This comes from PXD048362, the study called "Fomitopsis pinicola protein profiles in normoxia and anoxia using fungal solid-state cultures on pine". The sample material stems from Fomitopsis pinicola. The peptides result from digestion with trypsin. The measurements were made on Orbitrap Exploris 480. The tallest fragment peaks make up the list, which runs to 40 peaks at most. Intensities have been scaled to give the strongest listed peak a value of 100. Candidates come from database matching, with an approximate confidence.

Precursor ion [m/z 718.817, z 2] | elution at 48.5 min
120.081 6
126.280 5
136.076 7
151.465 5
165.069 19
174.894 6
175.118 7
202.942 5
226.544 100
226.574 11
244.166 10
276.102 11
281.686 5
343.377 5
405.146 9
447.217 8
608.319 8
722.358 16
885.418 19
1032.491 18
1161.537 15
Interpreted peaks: 175.118 y1; 608.319 y6; 722.358 y7; 885.418 y8; 1032.491 y9; 1161.537 y10; 276.102 b2; 405.146 b3; 120.081 immonium F; 136.076 immonium Y
Best hit: M(ox)QEFYNASFGAR (prob. 99%)
Mods: oxidation on M1
Calculated mass: 1435.6190 Da
Explained intensity: 39%
Backbone bonds with an ion: 6 of 11
From protein: Piwi domain-containing protein (FOMPIDRAFT_1026619, S8DHV9)
Protein positions: 355-366
Order not shown by the fragments: M1-Q2, A7-A11